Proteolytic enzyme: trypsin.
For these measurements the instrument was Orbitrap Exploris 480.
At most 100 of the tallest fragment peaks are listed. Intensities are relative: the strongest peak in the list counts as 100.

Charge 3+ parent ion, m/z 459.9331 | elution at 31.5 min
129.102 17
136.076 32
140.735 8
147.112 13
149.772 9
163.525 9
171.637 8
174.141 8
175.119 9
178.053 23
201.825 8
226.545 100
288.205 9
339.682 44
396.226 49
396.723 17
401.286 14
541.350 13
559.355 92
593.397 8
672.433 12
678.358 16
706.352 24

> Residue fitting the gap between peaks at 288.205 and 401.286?
The interval measures 113.081 and matches leucine or isoleucine (L/I), residue mass 113.084.

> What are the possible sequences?
KREEYIGTIIR
Probability: 99%

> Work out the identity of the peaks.
y1 (175.119), y2 (288.205), y3 (401.286), y5 (559.355), y6 (672.433), b5 (706.352), y5-H2O (541.350), a5 (678.358), immonium Y (136.076)

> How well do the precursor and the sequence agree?
The theoretical m/z is 459.9331, which gives an error of -0.1 ppm.

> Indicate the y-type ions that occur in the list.
y1, y2, y3, y5 and y6.

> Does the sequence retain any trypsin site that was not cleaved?
The chain stayed uncut after K1 and R2, which makes 2.

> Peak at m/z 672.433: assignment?
Assignment for m/z 672.433: y6, i.e. the last 6 residues (IGTIIR), charge 1+.